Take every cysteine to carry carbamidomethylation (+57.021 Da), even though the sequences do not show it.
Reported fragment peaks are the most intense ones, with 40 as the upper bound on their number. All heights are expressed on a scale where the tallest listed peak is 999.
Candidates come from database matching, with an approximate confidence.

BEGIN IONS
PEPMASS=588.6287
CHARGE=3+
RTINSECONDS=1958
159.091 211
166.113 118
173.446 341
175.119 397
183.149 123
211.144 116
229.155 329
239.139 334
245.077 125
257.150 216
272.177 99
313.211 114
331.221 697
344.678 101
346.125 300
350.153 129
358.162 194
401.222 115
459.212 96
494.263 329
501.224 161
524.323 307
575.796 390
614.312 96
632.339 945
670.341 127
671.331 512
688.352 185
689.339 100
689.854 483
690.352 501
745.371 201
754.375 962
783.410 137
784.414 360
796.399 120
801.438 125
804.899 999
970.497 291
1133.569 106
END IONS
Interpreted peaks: y1 at 175.119, y2 at 331.221, y2^2 at 166.113, y6 at 688.352, y6^2 at 344.678, y7 at 801.438, y7^2 at 401.222, y8^2 at 494.263, y9^2 at 575.796, y10^2 at 632.339, y11^2 at 689.854, y12^2 at 754.375, y13^2 at 804.899, b2 at 257.150, b4 at 501.224, b5 at 614.312, b9 at 1133.569, y2-H2O at 313.211, y6-H2O at 670.341, y6-NH3 at 671.331, y7-NH3 at 784.414, y8-NH3 at 970.497, y12-H2O^2 at 745.371, y13-NH3^2 at 796.399, b2-H2O at 239.139, a2 at 229.155, ED internal at 245.077, TED internal at 346.125, YW internal at 350.153, EDL internal at 358.162, TEDL internal at 459.212, W immonium at 159.091, y11^2+i at 690.352
First choice: (+42.01)-ITEDLYWIGANDRR
Certainty: 0.90
Competing matches: n/a
Modifications: acetylation on the N-terminus
Formula: C78H118N22O25
Theoretical neutral mass: 1762.8638 Da
Explained intensity: 89%
Source protein: Metallo-beta-lactamase domain protein (HMPREF0397_1186, D5RDA1)
Location: 7-20
Organism: Fusobacterium nucleatum
Precursor neutral mass: 1762.864 Da

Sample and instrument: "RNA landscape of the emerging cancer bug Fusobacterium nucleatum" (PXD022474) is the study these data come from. The sample analysed here came from Fusobacterium nucleatum subsp. nucleatum ATCC 23726. The sample: strain: ATCC 23726. The protein sample was treated with trypsin for digestion. Precursors were fragmented using HCD; instrument: Orbitrap Fusion.